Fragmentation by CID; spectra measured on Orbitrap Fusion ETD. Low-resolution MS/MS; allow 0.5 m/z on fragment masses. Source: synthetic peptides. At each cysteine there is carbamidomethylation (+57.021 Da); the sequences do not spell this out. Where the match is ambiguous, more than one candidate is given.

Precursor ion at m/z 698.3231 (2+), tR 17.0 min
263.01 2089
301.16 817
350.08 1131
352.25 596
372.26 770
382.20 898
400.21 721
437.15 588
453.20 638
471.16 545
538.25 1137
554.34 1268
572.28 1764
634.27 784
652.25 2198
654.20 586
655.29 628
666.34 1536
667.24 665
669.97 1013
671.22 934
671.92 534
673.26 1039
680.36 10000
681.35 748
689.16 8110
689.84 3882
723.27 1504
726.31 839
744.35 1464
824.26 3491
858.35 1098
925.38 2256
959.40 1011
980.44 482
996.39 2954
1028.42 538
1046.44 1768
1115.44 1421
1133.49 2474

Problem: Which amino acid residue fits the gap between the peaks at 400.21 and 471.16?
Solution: Difference 70.95, in line with alanine (A) (residue mass 71.04).

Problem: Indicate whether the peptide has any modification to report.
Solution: Yes, the following: oxidation on M14.

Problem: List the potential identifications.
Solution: AQTVATTANTSSPM(ox)
P(correct): 0.99

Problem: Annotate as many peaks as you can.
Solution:
- 263.01: y2
- 301.16: b3
- 350.08: y3
- 372.26: a4
- 382.20: b4-18
- 400.21: b4
- 437.15: y4
- 453.20: b5-18
- 471.16: b5
- 538.25: y5
- 554.34: b6-18
- 572.28: b6
- 634.27: y6-18
- 652.25: y6
- 655.29: b7-18
- 673.26: b7
- 689.16: precursor-18^2
- 723.27: y7
- 726.31: b8-18
- 744.35: b8
- 824.26: y8
- 858.35: b9
- 925.38: y9
- 959.40: b10
- 996.39: y10
- 1028.42: b11-18
- 1046.44: b11
- 1115.44: b12-18
- 1133.49: b12

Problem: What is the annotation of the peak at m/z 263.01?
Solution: For m/z 263.01, the assignment is y2: the last 2 residues (PM), charge 1+.

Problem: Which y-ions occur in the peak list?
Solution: y2, y3, y4, y5, y6, y7, y8, y9 and y10.

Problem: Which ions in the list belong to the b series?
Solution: b3, b4, b5, b6, b7, b8, b9, b10, b11 and b12.